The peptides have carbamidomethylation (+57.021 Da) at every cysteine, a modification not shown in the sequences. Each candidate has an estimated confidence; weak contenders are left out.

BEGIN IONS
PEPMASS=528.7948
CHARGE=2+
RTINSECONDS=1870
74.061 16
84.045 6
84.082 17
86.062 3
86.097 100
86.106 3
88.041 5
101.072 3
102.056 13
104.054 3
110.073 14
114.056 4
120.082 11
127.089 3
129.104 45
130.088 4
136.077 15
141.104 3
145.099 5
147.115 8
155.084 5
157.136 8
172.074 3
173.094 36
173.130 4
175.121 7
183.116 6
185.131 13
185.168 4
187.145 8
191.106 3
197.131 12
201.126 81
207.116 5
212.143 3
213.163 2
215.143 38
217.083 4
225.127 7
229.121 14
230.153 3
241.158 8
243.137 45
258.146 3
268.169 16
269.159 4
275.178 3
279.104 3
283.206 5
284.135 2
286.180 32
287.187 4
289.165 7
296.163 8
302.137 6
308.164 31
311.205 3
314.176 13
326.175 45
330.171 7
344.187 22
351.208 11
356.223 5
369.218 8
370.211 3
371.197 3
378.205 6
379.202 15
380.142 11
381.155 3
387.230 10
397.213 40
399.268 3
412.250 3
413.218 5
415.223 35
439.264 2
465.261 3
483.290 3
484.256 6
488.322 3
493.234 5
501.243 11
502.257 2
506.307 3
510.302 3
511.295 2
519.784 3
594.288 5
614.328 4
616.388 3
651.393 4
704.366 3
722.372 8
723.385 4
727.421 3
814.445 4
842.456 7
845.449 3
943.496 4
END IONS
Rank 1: ITDLLPDNR
Chance of being right: 75%
Neutral mass: 1055.575 Da
What each peak is: [(74.061, "imm T"), (86.097, "imm L/I"), (88.041, "imm D"), (175.121, "y1"), (187.145, "a2"), (197.131, "b2-18"), (215.143, "b2"), (289.165, "y2"), (330.171, "b3"), (413.218, "y7-17^2+"), (501.243, "y4"), (519.784, "precursor-18^2+"), (614.328, "y5"), (727.421, "y6"), (842.456, "y7"), (943.496, "y8")]

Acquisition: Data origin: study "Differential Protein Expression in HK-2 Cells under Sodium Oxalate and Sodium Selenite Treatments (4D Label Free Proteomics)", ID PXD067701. The sample analysed here came from Homo sapiens. Sample conditions: strain: HK-2; material: cells. Digest: trypsin. Acquisition: HCD on Q Exactive.